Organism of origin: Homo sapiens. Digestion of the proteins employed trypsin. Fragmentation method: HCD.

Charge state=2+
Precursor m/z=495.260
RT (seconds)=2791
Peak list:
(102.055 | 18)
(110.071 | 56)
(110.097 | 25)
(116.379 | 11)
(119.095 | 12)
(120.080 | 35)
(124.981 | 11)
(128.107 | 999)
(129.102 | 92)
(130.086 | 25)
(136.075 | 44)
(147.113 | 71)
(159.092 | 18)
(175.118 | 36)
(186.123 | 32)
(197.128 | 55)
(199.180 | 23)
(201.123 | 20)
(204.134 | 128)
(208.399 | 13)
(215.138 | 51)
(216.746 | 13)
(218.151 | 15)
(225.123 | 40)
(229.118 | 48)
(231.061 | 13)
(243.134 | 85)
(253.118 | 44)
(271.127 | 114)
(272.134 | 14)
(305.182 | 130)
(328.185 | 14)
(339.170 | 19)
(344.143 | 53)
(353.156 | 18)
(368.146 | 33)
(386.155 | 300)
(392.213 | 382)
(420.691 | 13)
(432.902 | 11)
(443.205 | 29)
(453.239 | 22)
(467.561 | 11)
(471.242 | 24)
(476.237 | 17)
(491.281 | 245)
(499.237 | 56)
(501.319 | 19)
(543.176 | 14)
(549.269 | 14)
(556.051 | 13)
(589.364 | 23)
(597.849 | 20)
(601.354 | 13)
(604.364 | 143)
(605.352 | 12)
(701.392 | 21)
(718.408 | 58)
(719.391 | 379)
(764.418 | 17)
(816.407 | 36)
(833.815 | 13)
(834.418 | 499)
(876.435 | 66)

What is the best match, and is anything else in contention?
[+42.0106]-LDDLVSTGK (near certain)

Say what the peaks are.
* 128.107 = a1
* 129.102 = y1-18
* 130.086 = y1-17
* 147.113 = y1
* 186.123 = y2-18
* 201.123 = DL-28 internal
* 204.134 = y2
* 229.118 = DL internal
* 231.061 = DD internal
* 243.134 = a2
* 253.118 = b2-18
* 271.127 = b2
* 305.182 = y3
* 328.185 = DLV internal
* 344.143 = DDL internal
* 368.146 = b3-18
* 386.155 = b3
* 392.213 = y4
* 471.242 = a4
* 491.281 = y5
* 499.237 = b4
* 604.364 = y6
* 719.391 = y7
* 816.407 = y8-18
* 834.418 = y8